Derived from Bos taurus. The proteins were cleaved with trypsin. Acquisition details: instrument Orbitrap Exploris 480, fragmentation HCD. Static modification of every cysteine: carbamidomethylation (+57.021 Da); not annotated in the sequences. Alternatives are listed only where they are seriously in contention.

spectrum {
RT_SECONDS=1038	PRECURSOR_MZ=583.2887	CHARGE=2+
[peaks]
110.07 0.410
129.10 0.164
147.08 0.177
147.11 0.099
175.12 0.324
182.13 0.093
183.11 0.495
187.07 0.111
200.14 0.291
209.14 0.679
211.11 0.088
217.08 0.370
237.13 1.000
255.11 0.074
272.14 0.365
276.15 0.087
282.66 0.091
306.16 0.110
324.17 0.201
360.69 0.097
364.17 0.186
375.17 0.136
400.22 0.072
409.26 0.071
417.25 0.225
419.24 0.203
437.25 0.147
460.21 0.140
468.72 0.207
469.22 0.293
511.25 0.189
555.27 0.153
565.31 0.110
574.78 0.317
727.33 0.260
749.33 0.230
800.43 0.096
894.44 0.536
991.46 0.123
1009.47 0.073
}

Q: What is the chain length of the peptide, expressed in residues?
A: 9 residues in total.

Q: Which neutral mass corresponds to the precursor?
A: With 1.00728 as the proton mass, (m/z − 1.00728) × 2 = 1164.563 Da.

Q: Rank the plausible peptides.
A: RDPQHDLER
Match confidence: high, 95%

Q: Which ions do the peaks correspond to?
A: [(110.07, "imm H"), (175.12, "y1+"), (255.11, "b2-NH3+"), (272.14, "b2+"), (375.17, "b6++"), (400.22, "y3-NH3+"), (417.25, "y3+"), (574.78, "precursor-NH3++"), (749.33, "b6+"), (894.44, "y7+"), (991.46, "b8+"), (1009.47, "y8+")]